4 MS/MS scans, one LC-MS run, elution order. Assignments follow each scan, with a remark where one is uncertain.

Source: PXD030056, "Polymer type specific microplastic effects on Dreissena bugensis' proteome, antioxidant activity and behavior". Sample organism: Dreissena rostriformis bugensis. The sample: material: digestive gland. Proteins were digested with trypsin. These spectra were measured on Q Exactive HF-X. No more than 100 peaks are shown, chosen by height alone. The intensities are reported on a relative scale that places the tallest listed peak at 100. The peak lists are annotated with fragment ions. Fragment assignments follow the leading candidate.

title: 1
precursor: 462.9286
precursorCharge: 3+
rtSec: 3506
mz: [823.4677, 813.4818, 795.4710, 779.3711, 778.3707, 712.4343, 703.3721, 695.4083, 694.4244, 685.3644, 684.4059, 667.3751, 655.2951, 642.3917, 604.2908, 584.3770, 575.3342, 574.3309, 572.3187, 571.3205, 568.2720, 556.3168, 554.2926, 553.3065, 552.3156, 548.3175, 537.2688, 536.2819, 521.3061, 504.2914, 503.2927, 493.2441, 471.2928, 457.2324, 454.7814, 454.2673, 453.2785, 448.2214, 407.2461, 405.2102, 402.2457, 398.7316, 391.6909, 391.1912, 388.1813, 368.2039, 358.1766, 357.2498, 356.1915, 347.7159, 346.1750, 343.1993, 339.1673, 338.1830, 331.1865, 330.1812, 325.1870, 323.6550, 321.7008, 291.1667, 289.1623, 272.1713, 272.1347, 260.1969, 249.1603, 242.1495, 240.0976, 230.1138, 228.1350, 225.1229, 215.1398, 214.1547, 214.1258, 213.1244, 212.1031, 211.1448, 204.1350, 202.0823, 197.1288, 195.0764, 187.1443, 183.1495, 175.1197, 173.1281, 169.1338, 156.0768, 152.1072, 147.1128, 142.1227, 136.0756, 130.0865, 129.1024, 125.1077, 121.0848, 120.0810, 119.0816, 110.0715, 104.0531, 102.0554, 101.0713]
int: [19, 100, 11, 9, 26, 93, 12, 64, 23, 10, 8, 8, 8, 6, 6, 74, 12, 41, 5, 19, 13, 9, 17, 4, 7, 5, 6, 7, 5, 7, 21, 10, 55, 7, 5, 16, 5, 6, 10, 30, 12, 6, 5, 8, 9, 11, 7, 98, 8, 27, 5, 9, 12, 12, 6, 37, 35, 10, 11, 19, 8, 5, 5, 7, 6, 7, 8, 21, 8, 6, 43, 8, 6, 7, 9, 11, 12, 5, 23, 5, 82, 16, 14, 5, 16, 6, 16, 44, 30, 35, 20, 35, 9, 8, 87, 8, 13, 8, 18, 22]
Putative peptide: none found
Observed mass: 1385.764 Da

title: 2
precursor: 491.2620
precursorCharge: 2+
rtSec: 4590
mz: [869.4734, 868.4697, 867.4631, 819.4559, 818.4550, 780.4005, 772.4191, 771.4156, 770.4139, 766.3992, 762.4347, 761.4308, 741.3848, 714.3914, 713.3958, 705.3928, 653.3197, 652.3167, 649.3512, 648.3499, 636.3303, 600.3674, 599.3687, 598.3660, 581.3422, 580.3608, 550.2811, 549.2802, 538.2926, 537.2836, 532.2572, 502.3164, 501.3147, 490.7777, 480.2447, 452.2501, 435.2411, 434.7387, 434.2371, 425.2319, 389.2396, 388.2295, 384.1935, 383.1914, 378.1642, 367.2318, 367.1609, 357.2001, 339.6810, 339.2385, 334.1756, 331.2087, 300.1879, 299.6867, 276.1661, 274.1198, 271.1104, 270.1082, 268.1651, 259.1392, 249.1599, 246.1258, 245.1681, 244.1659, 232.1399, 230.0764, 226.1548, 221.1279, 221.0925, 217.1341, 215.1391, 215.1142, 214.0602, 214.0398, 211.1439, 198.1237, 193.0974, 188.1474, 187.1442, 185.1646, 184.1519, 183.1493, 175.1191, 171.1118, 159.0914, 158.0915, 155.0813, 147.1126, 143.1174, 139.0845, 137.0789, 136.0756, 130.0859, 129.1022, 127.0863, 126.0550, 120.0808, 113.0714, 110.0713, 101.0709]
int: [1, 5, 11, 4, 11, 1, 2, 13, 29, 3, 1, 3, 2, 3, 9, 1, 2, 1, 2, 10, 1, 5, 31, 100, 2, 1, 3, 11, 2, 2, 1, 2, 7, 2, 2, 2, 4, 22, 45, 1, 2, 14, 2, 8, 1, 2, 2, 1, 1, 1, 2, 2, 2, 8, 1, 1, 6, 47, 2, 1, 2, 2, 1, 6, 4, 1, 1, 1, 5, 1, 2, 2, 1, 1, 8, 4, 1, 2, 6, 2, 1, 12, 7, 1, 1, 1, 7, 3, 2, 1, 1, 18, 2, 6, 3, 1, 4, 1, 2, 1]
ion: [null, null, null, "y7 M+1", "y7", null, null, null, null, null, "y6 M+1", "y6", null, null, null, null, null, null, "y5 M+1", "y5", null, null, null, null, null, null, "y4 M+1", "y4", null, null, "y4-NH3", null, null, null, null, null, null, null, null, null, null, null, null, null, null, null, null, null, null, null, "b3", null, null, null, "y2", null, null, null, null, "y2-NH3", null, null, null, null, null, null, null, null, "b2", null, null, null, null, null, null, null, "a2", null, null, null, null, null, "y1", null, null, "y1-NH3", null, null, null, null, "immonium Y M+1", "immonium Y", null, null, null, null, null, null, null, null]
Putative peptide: YGLVC[+57.0215]ITR [95%]
Molecular formula: C43H72N12O12S; Theoretical neutral mass: 980.5113 Da; Observed mass: 980.509 Da
Apparently also in the isolation window: LPGDPLGVGR, 2+, precursor 490.78. Ions: 211.14 b2, 232.14 y2, 268.17 b3, 331.21 y3, 383.19 b4, 388.23 y4, 480.24 b5, 501.31 y5, 598.37 y6, 713.40 y7, 770.41 y8, 867.46 y9

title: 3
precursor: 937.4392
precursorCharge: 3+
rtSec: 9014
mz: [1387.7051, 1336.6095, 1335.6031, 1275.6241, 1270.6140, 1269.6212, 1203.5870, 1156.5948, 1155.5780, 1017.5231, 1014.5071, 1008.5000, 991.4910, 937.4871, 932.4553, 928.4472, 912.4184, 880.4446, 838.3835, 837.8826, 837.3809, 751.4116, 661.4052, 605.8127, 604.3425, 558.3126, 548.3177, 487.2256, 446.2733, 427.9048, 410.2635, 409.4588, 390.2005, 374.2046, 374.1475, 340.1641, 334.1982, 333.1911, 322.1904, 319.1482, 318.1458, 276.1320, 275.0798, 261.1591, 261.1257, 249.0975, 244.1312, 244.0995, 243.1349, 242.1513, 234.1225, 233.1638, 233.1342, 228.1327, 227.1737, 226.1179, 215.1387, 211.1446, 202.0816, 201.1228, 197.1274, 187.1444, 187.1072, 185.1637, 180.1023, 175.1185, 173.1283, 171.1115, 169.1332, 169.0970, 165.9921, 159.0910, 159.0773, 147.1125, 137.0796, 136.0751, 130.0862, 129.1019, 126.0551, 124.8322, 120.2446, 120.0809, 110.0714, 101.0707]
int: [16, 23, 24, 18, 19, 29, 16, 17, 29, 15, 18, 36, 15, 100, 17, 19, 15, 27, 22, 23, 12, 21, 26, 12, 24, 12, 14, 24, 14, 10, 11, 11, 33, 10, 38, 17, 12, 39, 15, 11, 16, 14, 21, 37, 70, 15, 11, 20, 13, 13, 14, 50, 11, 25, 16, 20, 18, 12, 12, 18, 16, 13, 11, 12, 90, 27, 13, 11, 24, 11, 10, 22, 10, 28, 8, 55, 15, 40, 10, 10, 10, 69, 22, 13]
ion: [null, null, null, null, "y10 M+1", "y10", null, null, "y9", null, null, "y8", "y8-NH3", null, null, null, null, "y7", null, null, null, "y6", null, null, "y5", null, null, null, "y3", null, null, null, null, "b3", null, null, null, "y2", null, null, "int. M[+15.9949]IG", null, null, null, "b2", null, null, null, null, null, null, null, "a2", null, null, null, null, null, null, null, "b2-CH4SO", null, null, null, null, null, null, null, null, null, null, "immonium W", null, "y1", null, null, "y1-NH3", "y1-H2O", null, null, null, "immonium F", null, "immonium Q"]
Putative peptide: LM[+15.9949]IGM[+15.9949]FDKDNSGSINFQEFSALWK [90%]
Molecular formula: C126H188N30O39S2; Theoretical neutral mass: 2809.3091 Da; Observed mass: 2809.296 Da

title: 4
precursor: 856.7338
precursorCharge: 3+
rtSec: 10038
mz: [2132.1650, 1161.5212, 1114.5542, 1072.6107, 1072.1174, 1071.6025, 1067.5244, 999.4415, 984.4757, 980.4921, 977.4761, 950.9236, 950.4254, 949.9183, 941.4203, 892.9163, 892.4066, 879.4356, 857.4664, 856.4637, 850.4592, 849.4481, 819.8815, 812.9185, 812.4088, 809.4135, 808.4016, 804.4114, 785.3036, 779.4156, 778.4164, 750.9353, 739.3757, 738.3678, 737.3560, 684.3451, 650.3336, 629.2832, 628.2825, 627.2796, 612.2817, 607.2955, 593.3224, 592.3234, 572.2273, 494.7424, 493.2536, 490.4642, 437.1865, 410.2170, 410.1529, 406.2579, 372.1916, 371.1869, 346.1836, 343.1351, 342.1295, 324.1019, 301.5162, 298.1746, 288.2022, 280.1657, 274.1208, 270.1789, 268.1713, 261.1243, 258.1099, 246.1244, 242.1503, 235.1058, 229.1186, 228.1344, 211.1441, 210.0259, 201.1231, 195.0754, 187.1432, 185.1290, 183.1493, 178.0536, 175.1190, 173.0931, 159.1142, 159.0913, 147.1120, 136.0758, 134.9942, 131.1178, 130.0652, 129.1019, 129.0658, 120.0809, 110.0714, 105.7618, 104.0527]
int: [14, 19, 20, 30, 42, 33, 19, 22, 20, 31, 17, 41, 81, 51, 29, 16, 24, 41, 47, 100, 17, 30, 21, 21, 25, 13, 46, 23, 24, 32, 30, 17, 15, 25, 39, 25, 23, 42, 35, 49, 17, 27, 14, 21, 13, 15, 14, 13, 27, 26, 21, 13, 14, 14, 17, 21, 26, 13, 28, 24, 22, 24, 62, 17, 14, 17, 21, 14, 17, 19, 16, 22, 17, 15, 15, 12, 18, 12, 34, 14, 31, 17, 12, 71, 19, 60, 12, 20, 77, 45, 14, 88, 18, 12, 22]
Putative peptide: unidentified
Observed mass: 2567.180 Da